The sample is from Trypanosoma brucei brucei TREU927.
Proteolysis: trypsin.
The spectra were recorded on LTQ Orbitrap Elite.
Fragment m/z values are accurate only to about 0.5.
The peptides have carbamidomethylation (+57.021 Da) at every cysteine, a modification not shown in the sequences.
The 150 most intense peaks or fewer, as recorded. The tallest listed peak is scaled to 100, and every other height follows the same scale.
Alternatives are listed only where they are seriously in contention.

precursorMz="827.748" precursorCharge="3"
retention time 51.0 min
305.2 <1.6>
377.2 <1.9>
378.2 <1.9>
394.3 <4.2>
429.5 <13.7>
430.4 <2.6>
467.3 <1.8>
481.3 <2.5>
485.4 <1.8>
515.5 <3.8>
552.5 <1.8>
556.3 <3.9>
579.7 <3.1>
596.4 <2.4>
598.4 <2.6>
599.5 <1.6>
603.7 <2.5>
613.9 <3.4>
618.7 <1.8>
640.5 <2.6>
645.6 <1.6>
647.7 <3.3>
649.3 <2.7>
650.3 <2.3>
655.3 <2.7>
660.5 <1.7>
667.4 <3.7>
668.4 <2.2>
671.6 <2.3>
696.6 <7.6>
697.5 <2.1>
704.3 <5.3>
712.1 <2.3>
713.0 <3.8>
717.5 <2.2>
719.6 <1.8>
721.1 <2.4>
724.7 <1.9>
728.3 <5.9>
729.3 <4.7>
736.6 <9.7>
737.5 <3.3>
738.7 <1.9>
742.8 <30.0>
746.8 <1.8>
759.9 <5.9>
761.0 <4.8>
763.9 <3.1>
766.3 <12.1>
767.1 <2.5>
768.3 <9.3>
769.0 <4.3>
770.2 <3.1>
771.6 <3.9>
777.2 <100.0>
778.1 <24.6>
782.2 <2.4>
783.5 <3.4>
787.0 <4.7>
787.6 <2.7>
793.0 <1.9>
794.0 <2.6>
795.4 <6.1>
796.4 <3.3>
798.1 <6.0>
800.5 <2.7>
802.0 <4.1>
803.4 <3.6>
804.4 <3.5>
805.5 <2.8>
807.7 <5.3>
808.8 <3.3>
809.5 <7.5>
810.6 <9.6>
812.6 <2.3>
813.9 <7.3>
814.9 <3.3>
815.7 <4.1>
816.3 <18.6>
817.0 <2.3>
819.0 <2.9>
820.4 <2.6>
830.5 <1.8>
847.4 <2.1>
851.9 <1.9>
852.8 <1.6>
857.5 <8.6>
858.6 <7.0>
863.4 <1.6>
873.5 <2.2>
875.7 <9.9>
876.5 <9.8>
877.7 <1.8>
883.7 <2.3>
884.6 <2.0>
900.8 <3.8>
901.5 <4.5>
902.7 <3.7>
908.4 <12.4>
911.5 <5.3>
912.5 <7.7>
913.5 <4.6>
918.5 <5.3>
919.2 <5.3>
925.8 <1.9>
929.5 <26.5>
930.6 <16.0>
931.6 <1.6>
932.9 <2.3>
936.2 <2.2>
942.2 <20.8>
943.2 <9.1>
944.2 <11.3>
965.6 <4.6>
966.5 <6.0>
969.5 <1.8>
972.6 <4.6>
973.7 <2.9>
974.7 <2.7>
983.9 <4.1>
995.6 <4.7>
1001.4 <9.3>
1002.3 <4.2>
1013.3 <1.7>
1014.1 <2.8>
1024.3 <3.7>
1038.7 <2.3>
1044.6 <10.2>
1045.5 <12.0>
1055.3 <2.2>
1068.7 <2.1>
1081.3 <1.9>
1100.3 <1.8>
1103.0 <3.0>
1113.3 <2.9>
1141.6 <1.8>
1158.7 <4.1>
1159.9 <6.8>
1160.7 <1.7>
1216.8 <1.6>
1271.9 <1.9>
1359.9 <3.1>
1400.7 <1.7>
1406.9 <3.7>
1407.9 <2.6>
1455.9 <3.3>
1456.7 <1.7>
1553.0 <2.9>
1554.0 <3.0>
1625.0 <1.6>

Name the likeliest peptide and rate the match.
ANAHSDAYVPPSIWDWRPSAIK [98%]

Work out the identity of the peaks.
515.5 y5, 857.5 y7 +WR, 429.5 y7(2+), 972.6 y8 +D, 1158.7 y9 +W, 1455.9 y12 +PSI, 1553.0 y13 +P, 777.2 y13(2+), 908.4 y15(2+) +YV, 1001.4 y17(2+) +DA, 1044.6 y18(2+) +S, 742.8 y19(3+) +H, 766.3 y20(3+) +A, 394.3 b4, 481.3 b5 +S, 596.4 b6 +D, 667.4 b7 +A, 929.5 b9 +YV, 736.6 y19-H2O(3+), 768.3 y13-H2O(2+) or y13-NH3(2+), 930.6 b9 M+1, 973.7 y8 M+1, 1456.7 y12 M+1, 1554.0 y13 M+1

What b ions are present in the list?
b4, b5, b6, b7 and b9.